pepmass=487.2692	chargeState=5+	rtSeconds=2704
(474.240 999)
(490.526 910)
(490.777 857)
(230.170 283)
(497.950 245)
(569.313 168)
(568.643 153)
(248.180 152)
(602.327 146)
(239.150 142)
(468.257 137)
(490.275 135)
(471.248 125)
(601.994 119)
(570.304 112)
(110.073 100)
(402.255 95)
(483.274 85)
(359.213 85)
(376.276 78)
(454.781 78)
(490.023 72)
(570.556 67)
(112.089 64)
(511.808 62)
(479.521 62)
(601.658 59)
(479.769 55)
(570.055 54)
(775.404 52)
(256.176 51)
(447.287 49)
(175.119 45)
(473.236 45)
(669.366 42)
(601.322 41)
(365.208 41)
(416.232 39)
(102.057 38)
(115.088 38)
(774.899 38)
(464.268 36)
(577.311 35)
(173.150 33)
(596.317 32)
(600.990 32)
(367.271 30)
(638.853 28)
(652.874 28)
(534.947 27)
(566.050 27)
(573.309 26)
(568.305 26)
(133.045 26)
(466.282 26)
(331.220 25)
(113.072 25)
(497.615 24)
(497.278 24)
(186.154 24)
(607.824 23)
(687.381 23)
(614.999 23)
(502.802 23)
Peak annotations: y1 +K[TMT6plex] at 376.276 | y2^2 +K[TMT6plex] at 367.271 | y3^2 +C[Carbamidomethyl] at 447.287 | y4^2 +E at 511.808 | y7^3 +PRD at 464.268 | y8^3 +T at 497.950 | y10^3 +PD at 568.643 | b1 +[TMT6plex]-E at 359.213 | b2 +D at 474.240 | b3 +V at 573.309 | b4^2 +R at 365.208 | b6^2 +PD at 471.248 | b8^2 +TP at 570.304 | y4-H2O^2 at 502.802 | y6-NH3^2 at 638.853 | y7-NH3^2 at 687.381 | a1 at 331.220 | int(DVRP) at 468.257 | imm. R-NH3 at 112.089 | imm. C(cam) at 133.045 | cleaved tag at 230.170
Proposed peptides: {"[TMT6plex]-EDVRPDTPRDEC[Carbamidomethyl]K[TMT6plex]K[TMT6plex]": "99%"}
Elemental formula: C94[13C]12H177N26[15N]3O33S | Precursor error: -0.1 ppm | Intensity explained: 39% | Backbone bonds with an ion: 11 of 13 | Neutral mass: 2431.310 Da

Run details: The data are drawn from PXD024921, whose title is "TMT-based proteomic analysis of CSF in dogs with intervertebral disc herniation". Species: Canis lupus familiaris. Experimental condition: material: cerebrospinal fluid; multiplexed groups: intervertebral disc herniation and healthy control, with pooled internal standard. The protease used was trypsin. Instrument for these spectra: Q Exactive Plus.